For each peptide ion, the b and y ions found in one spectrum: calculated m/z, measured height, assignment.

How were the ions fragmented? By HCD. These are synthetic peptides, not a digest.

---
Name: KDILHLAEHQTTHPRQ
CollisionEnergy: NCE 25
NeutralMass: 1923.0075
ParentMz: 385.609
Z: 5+
peak_list:
- [147.076, 6, "y1"]
- [200.619, 63, "y3^2"]
- [244.129, 3, "b2"]
- [269.148, 7, "y4^2"]
- [289.819, 4, "y7^3"]
- [303.178, 6, "y2"]
- [304.182, 11, "b5^2"]
- [319.672, 5, "y5^2"]
- [335.506, 9, "y8^3"]
- [353.198, 15, "b9^3"]
- [357.213, 8, "b3"]
- [360.724, 2, "b6^2"]
- [370.196, 23, "y6^2"]
- [378.520, 2, "y9^3"]
- [395.884, 3, "b10^3"]
- [396.242, 1, "b7^2"]
- [400.230, 100, "y3"]
- [402.199, 25, "y10^3"]
- [429.567, 2, "b11^3"]
- [434.225, 27, "y7^2"]
- [439.893, 47, "y11^3"]
- [460.764, 8, "b8^2"]
- [463.249, 1, "b12^3"]
- [470.297, 7, "b4"]
- [485.580, 28, "y12^3"]
- [502.755, 7, "y8^2"]
- [508.935, 2, "b13^3"]
- [523.274, 19, "y13^3"]
- [529.293, 5, "b9^2"]
- [537.289, 5, "y4"]
- [567.276, 4, "y9^2"]
- [593.320, 1, "b15^3"]
- [593.322, 1, "b10^2"]
- [599.311, 1, "y15^3"]
- [602.794, 7, "y10^2"]
- [607.356, 4, "b5"]
- [638.337, 3, "y5"]
- [643.846, 1, "b11^2"]
- [659.337, 5, "y11^2"]
- [694.370, 1, "b12^2"]
- [739.385, 2, "y6"]

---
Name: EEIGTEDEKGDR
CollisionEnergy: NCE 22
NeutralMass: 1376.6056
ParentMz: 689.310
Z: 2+
peak_list:
- [175.119, 15, "y1"]
- [259.092, 34, "b2"]
- [347.167, 8, "y3"]
- [372.177, 13, "b3"]
- [475.262, 11, "y4"]
- [503.725, 29, "y9^2"]
- [530.246, 3, "b5"]
- [560.267, 100, "y10^2"]
- [604.305, 14, "y5"]
- [624.789, 18, "y11^2"]
- [659.288, 4, "b6"]
- [719.332, 11, "y6"]
- [774.315, 6, "b7"]
- [848.374, 17, "y7"]
- [903.358, 6, "b8"]
- [949.422, 12, "y8"]
- [1006.444, 46, "y9"]
- [1031.453, 4, "b9"]
- [1119.528, 11, "y10"]
- [1203.501, 13, "b11"]

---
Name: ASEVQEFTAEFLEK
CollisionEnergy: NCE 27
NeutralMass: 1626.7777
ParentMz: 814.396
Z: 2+
peak_list:
- [147.113, 9, "y1"]
- [159.076, 12, "b2"]
- [276.155, 13, "y2"]
- [288.119, 63, "b3"]
- [387.187, 32, "b4"]
- [389.239, 13, "y3"]
- [515.246, 10, "b5"]
- [536.308, 21, "y4"]
- [621.306, 9, "y10^2"]
- [644.289, 13, "b6"]
- [665.350, 17, "y5"]
- [670.840, 7, "y11^2"]
- [736.388, 29, "y6"]
- [778.878, 2, "y13^2"]
- [791.357, 5, "b7"]
- [837.435, 51, "y7"]
- [892.405, 3, "b8"]
- [963.442, 2, "b9"]
- [984.504, 79, "y8"]
- [1092.484, 3, "b10"]
- [1113.546, 94, "y9"]
- [1241.605, 100, "y10"]
- [1340.673, 26, "y11"]
- [1469.716, 4, "y12"]